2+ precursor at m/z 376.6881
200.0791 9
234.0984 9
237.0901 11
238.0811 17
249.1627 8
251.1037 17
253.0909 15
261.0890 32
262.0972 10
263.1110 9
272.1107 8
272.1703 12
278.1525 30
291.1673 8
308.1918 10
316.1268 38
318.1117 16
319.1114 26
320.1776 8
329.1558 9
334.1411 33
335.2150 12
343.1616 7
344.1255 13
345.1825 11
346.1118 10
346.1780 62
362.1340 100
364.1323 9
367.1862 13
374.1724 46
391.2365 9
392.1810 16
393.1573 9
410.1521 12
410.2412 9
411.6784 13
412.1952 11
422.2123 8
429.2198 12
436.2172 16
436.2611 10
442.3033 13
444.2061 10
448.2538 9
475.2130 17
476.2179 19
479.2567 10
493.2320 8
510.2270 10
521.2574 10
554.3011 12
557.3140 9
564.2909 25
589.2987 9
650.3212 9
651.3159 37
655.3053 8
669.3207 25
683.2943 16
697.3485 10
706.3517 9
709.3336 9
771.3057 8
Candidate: no confident match
Precursor neutral mass: 751.362 Da

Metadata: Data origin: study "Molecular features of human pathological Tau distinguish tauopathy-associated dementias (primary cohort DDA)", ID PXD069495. Sample origin: Homo sapiens. The sample: material: cerebral cortex; clinical group: Alzheimer disease; extract: sarkosyl-insoluble fraction. Digestion was done with trypsin. Mass spectrometer used: timsTOF Pro.